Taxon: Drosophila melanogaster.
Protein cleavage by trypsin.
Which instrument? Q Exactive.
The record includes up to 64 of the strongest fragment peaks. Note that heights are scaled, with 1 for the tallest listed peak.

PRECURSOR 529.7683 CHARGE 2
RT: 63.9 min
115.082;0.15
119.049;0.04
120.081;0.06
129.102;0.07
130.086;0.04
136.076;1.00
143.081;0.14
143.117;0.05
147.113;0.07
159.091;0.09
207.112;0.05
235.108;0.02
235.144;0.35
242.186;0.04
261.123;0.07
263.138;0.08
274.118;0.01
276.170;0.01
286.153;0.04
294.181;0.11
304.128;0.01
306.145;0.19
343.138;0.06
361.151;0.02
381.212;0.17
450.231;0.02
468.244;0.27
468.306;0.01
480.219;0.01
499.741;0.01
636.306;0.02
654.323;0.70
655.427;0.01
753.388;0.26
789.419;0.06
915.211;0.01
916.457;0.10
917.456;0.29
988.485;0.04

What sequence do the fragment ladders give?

The neutral mass calculated from the precursor m/z 529.7683 and charge 2+ is 1057.522 Da.

Reading from the C-terminal end, the y series starts at water plus a proton (19.018):
y1 147.113: +128.095 = K
y2 294.181: +147.068 = F
y3 381.212: +87.031 = S
y4 468.244: +87.032 = S
y5 654.323: +186.079 = W
y6 753.388: +99.065 = V
y7 916.457: +163.069 = Y
Beyond the last y ion, up to the whole peptide (MH+): 142.07 = possibly A + A

b ladder as read from the N-terminus, with a proton (1.007) as the base:
b2 143.081: +142.074 = possibly A + A
b3 306.145: +163.064 = Y

These singly charged ions give only part of the sequence: {142.074}YVWSSFK.

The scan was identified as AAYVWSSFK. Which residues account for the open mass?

- AA: calculated 142.074, observed 142.074
Calculated mass 1057.523 Da; observed 1057.522 Da.

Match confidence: very high
Peaks accounted for:
- 120.081: imm(F)
- 129.102: y1-H2O
- 130.086: y1-NH3
- 136.076: imm(Y)
- 143.081: b2
- 147.113: y1
- 159.091: imm(W)
- 207.112: internal AY-CO
- 235.108: internal AY
- 235.144: internal YV-CO
- 263.138: internal YV
- 274.118: internal WS
- 276.170: y2-H2O
- 286.153: internal VW
- 294.181: y2
- 306.145: b3
- 343.138: internal WSS-H2O
- 361.151: internal WSS
- 381.212: y3
- 450.231: y4-H2O
- 468.244: y4
- 636.306: y5-H2O
- 654.323: y5
- 753.388: y6
- 916.457: y7